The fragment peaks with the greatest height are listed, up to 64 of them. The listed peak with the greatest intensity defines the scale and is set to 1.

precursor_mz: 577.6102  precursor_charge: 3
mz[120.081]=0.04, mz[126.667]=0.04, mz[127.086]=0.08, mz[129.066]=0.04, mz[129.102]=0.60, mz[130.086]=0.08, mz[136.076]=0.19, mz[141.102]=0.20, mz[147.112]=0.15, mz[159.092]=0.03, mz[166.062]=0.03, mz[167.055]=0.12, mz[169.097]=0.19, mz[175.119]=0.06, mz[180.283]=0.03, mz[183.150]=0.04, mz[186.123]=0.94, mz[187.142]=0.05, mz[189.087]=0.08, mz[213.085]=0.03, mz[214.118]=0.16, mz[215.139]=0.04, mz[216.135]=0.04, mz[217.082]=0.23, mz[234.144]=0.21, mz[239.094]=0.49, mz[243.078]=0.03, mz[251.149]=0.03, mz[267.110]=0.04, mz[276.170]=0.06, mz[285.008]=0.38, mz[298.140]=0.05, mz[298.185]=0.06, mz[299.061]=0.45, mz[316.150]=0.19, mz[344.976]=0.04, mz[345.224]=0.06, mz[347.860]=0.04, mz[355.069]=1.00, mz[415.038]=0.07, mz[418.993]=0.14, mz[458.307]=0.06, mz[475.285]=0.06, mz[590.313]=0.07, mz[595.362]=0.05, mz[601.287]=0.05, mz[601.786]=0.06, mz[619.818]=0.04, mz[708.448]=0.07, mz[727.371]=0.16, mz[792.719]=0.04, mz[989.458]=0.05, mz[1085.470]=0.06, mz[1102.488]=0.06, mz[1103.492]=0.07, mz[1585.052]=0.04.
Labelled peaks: 129.102 y1-H2O; 130.086 y1-NH3; 147.112 y1; 186.123 a2; 214.118 b2; 216.135 y2-H2O; 234.144 y2; 298.140 b3-NH3; 316.150 int(VTD); 475.285 y5; 590.313 y6; 601.287 y11++; 601.786 y11++ iso1; 727.371 y7; 1085.470 y10-NH3; 1102.488 y10; 1103.492 y10 iso1
Candidate: NVTDVVNTC[Carbamidomethyl]HDAGISK at M+1, fairly confident
Mods: carbamidomethylation on C9; Formula: C70H116N22O27S; Calculated monoisotopic mass: 1728.8101 Da; Matched intensity: 39%; Bonds covered: 8 of 15; From protein: RNA-splicing ligase RtcB homolog (RTCB, Q9Y3I0); Protein positions: 477-492; Species: Homo sapiens; Precursor neutral mass: 1729.809 Da (M+1 peak); Residues the ladder does not order: N1-V2, T3-V5, N7-C9, A12-I14

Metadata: Biological source: Homo sapiens. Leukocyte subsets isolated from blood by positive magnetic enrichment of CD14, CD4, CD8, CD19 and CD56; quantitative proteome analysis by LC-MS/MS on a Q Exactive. The sample: clinical group: rheumatoid arthritis; material: CD14+ monocytes; treatment: tocilizumab; time: 4 months; method: LC-MS/MS Q Exactive. Enzyme used for proteolysis: trypsin. The peptide ions were fragmented by HCD.